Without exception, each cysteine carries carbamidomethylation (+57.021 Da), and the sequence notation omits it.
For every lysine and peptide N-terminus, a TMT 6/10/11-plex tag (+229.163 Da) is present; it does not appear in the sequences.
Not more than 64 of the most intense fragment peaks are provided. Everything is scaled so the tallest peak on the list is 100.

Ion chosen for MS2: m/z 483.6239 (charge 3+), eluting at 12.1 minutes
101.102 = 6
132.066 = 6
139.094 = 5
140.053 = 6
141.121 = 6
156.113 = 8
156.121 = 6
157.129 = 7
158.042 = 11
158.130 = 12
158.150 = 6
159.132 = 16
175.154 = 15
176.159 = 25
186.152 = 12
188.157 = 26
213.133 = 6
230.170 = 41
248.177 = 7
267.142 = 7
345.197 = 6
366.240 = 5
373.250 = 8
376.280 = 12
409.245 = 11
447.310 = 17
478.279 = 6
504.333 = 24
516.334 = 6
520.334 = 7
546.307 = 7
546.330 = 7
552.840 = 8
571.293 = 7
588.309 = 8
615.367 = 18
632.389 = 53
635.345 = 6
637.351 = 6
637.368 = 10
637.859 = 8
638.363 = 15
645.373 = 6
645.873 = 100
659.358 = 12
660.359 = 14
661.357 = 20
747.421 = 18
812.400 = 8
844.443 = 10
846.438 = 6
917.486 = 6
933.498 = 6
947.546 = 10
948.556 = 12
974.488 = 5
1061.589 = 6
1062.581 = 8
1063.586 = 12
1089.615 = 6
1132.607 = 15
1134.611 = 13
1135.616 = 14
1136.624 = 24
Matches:
- DKDQGAK - 99%
Modifications: only the fixed ones | Molecular formula: C54[13C]12H112N13[15N]3O19 | Calculated mass: 1447.8603 Da | Error: -7.2 ppm | Intensity explained: 25% | Residues the ladder does not order: none
Ions assigned:
101.102 = 6 (?)
132.066 = 6 (?)
139.094 = 5 (?)
140.053 = 6 (?)
141.121 = 6 (?)
156.113 = 8 (?)
156.121 = 6 (?)
157.129 = 7 (?)
158.042 = 11 (?)
158.130 = 12 (?)
158.150 = 6 (?)
159.132 = 16 (?)
175.154 = 15 (?)
176.159 = 25 (?)
186.152 = 12 (?)
188.157 = 26 (?)
213.133 = 6 (?)
230.170 = 41 (cleaved tag)
248.177 = 7 (?)
267.142 = 7 (?)
345.197 = 6 (b1)
366.240 = 5 (?)
373.250 = 8 (?)
376.280 = 12 (y1)
409.245 = 11 (b3^2+)
447.310 = 17 (y2)
478.279 = 6 (?)
504.333 = 24 (y3)
516.334 = 6 (?)
520.334 = 7 (?)
546.307 = 7 (?)
546.330 = 7 (?)
552.840 = 8 (y6^2+)
571.293 = 7 (?)
588.309 = 8 (?)
615.367 = 18 (y4-17)
632.389 = 53 (y4)
635.345 = 6 (?)
637.351 = 6 (?)
637.368 = 10 (?)
637.859 = 8 (?)
638.363 = 15 (?)
645.373 = 6 (?)
645.873 = 100 (?)
659.358 = 12 (?)
660.359 = 14 (?)
661.357 = 20 (?)
747.421 = 18 (y5)
812.400 = 8 (?)
844.443 = 10 (?)
846.438 = 6 (?)
917.486 = 6 (?)
933.498 = 6 (?)
947.546 = 10 (?)
948.556 = 12 (?)
974.488 = 5 (?)
1061.589 = 6 (?)
1062.581 = 8 (?)
1063.586 = 12 (?)
1089.615 = 6 (?)
1132.607 = 15 (?)
1134.611 = 13 (?)
1135.616 = 14 (?)
1136.624 = 24 (?)

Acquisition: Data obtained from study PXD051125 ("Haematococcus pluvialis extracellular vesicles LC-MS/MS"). Recorded for this sample: organism: Haematococcus pluvialis; material: extracellular vesicles from culture medium; treatment: high light (350 µmol/m2/s) and sodium acetate (45 mM) stress; extract: exosome protein extraction kit, tryptic peptides; method: TMT labelling, HPLC fractionation, LC-MS/MS. For digestion, trypsin was used.